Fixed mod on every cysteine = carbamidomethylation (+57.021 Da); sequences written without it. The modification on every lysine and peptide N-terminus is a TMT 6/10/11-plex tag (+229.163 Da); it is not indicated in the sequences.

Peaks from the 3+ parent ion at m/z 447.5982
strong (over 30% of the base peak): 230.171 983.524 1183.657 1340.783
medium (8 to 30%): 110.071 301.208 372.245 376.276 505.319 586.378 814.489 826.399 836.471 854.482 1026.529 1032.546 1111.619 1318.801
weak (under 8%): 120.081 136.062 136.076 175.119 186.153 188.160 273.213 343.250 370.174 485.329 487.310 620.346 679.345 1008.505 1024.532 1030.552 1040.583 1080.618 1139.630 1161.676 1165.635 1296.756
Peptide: AAITSYEK
Assignment confidence: almost certain
Not ruled out: none in contention
Modified residues: only the fixed ones
Chemical formula: C55[13C]8H103N11[15N]2O18
Monoisotopic mass: 1339.7753 Da
Explained intensity: 44%
Cleavages seen: 6 of 7
From protein: High affinity immunoglobulin epsilon receptor subunit gamma (FCER1G, P30273)
Position in protein: 53-60
Precursor neutral mass: 1339.773 Da
Order not shown by the fragments: S5-Y6
Peak assignments: 1340.783 -> prec, 230.171 -> intact tag, 376.276 -> y1, 505.319 -> y2, 836.471 -> b6, 372.245 -> b2, 301.208 -> b1, 586.378 -> b4, 485.329 -> b3, 273.213 -> a1, 1040.583 -> y7, 487.310 -> y2-H2O, 136.076 -> immonium Y

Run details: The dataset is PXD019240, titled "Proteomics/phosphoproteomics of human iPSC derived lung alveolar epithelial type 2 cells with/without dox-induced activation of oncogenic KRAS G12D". The material is from Homo sapiens. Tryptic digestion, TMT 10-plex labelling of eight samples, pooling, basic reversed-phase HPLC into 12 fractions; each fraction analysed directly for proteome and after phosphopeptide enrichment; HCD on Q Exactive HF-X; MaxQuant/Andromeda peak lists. Sample details: strain: iPSC line with NKX2-1 GFP and SFTPC tdTomato reporters; material: iPSC-derived alveolar epithelial type 2 cells; genotype: doxycycline-inducible KRAS G12D in AAVS1; extract: whole proteome; tmt mix: doxycycline vs vehicle. Digestion protease: trypsin. The mass spectrometer was Q Exactive HF-X. Multiply charged fragments may be listed at their singly charged m/z, since the data were charge-deconvoluted.